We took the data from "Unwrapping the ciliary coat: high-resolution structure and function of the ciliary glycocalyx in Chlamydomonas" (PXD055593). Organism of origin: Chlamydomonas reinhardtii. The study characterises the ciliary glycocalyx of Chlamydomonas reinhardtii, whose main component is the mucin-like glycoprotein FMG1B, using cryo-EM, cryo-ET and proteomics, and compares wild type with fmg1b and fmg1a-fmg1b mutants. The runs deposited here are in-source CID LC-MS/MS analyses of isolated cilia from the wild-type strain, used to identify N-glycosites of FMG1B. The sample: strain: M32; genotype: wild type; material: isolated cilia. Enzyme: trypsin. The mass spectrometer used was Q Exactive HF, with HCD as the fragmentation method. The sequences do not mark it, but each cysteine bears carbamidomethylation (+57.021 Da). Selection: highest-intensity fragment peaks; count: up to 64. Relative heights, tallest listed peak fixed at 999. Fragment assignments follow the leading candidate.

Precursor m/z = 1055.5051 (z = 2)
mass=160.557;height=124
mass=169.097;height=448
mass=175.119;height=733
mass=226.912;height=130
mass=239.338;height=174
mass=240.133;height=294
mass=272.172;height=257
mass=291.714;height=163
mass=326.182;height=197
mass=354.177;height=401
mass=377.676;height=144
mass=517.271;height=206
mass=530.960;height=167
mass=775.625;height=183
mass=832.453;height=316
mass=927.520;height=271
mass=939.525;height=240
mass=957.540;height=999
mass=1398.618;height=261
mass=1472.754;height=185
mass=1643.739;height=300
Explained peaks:
175.119  y1 +R
832.453  y8
1398.618  y13
1643.739  y16 +SGT
169.097  b2 +PA
240.133  b3 +A
354.177  b4 +N
326.182  y3-NH3
Rank 1: PAANLSGTGSCFDTTSLSPAR (prob. 90%)
Elemental formula: C87H140N26O33S
Theoretical neutral mass: 2108.9797 Da
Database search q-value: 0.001
Protein's organism: Chlamydomonas reinhardtii
Precursor neutral mass: 2108.996 Da
Peptide ends: one end was not made by the enzyme
Residues whose order the peaks leave open: P1-A2, S6-T8, G9-D13, T14-A20